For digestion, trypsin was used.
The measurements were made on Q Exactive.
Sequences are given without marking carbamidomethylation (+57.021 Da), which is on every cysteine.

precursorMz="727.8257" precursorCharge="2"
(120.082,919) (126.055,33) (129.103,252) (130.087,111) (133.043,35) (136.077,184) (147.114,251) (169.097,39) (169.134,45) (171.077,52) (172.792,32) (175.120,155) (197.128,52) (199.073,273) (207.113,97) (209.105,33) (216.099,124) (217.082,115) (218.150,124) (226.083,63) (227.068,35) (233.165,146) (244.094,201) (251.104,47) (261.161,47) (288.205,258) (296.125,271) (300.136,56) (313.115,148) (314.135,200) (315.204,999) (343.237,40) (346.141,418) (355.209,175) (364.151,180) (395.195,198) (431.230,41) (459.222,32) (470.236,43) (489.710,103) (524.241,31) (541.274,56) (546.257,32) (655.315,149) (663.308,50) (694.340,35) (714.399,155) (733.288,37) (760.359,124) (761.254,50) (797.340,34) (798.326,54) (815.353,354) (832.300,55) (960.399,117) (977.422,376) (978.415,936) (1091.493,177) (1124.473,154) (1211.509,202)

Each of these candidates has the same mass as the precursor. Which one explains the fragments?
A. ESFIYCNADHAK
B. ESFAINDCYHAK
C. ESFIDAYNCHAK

Option A, ESFIYCNADHAK.

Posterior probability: 99%
Peak identities:
120.082 → immonium F
129.103 → y1-H2O
130.087 → y1-NH3
133.043 → immonium C(cam)
136.077 → immonium Y
147.114 → y1
199.073 → b2-H2O
209.105 → int. HA
217.082 → b2
218.150 → y2
233.165 → int. FI-CO
261.161 → int. FI
346.141 → b3-H2O
355.209 → y3
364.151 → b3
459.222 → b4-H2O
470.236 → y4
489.710 → y8^2+
524.241 → y5-NH3
541.274 → y5
546.257 → y9^2+
655.315 → y6
663.308 → y11^2+
797.340 → y7-H2O
798.326 → y7-NH3
815.353 → y7
960.399 → y8-H2O
978.415 → y8
1091.493 → y9